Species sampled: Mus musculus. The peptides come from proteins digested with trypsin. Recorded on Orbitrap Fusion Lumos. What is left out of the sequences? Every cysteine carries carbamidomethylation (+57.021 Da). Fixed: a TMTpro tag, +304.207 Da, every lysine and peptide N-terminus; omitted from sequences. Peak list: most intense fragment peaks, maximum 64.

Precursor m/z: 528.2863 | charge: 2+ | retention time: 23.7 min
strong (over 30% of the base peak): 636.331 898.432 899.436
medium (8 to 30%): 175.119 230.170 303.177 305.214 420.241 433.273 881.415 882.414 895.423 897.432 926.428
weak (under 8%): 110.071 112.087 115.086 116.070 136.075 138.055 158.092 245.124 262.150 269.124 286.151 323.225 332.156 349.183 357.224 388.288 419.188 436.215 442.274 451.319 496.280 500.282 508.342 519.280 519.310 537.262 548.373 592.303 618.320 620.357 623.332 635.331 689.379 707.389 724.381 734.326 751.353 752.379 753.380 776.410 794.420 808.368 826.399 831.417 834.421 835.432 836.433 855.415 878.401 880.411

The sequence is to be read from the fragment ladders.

Precursor m/z = 528.2863, charge = 2+, neutral mass = 1054.558 Da.

y series (read from the C-terminus; start 19.018, water plus a proton):
y1 175.119: +156.101 = R
y2 262.150: +87.031 = S
y3 349.183: +87.033 = S
y4 436.215: +87.032 = S
y5 537.262: +101.047 = T
y6 636.331: +99.069 = V
Delta (MH+ - last y): 419.23 = D with the terminal +304.21

b series from the N-terminal end, starting value H+ (1.007):
b1 420.241: +419.234 = D with the terminal +304.21
b2 519.310: +99.069 = V
b3 620.357: +101.047 = T
b4 707.389: +87.032 = S
b5 794.420: +87.031 = S
From the last b ion to the whole peptide (MH+ - H2O): 243.13 = possibly R + S (order not shown)

Peptide: DVTSSSR | calculated mass: 1054.558 Da.

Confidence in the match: firm
Marked peaks:
y1: 175.119
y2: 262.150
y3: 349.183
y4: 436.215
y5: 537.262
y6: 636.331
b1: 420.241
b2: 519.310
b3: 620.357
b4: 707.389
b5: 794.420
y1-NH3: 158.092
y2-NH3: 245.124
y3-NH3: 332.156
y4-NH3: 419.188
y6-H2O: 618.320
b4-H2O: 689.379
b5-H2O: 776.410
p-H2O^2: 519.280
immonium R-NH3: 112.087
intact tag: 305.214